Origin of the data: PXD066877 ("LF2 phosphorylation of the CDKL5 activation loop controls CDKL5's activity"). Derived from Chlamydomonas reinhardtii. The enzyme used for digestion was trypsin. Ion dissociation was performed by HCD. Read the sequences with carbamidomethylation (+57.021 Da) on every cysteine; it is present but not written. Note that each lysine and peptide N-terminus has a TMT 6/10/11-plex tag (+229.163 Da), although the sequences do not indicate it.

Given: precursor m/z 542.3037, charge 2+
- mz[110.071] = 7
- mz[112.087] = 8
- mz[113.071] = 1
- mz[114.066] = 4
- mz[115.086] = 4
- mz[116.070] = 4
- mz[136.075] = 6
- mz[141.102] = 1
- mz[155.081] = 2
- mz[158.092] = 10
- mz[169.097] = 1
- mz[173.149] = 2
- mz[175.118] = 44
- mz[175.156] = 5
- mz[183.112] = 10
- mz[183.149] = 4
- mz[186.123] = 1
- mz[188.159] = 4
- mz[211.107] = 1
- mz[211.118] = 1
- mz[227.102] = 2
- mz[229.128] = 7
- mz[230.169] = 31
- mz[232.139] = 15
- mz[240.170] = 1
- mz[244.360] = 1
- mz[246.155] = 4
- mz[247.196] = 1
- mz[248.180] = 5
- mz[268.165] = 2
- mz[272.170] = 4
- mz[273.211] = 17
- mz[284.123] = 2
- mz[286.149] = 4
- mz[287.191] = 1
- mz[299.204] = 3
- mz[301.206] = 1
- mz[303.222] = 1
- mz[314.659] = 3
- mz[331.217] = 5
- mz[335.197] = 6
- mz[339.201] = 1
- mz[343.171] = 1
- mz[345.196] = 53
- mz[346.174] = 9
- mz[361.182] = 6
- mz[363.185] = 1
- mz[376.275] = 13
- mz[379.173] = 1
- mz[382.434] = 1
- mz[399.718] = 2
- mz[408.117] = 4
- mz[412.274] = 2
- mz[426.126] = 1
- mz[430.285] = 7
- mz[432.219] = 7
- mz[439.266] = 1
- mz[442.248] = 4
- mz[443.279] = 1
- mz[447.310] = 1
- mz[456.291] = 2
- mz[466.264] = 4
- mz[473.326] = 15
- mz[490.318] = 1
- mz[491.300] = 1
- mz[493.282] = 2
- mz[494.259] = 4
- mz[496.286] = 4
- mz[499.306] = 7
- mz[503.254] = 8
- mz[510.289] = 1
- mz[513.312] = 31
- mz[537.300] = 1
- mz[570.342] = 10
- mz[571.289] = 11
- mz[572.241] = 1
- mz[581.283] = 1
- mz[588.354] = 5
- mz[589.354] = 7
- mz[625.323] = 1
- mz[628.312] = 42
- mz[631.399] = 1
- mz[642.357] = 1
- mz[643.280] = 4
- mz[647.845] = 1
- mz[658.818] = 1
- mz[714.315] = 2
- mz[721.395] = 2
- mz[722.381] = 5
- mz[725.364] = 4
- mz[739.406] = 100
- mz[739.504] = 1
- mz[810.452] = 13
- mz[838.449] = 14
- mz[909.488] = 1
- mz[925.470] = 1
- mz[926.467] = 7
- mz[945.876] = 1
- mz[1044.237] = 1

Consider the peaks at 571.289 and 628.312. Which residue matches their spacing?
Delta = 57.023; match: glycine (G) (residue mass 57.021).

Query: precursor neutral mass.
1082.593 Da [(m/z − 1.00728) × 2].

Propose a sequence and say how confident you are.
DPEGPIAR
Confidence: 99%

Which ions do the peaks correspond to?
112.087 is Imm-R-NH3, 155.081 is int GP, 158.092 is y1-NH3, 175.118 is y1, 227.102 is int PE, 229.128 is y2-NH3, 230.169 is tag ion, 246.155 is y2, 268.165 is int GPI, 284.123 is int PEG, 339.201 is int GPIA, 345.196 is b1, 439.266 is y4-NH3, 442.248 is b2, 456.291 is y4, 494.259 is int PEGPI, 496.286 is y5-NH3, 513.312 is y5, 571.289 is b3, 625.323 is y6-NH3, 628.312 is b4, 642.357 is y6, 721.395 is y7-H2O, 722.381 is y7-NH3, 725.364 is b5, 739.406 is y7, 810.452 is a6, 838.449 is b6, 909.488 is b7

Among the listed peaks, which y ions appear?
y1, y2, y4, y5, y6 and y7.

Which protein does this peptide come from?
Uncharacterized protein (CHLRE_01g040600v5, A0A2K3E7E5), residues 1385 to 1392.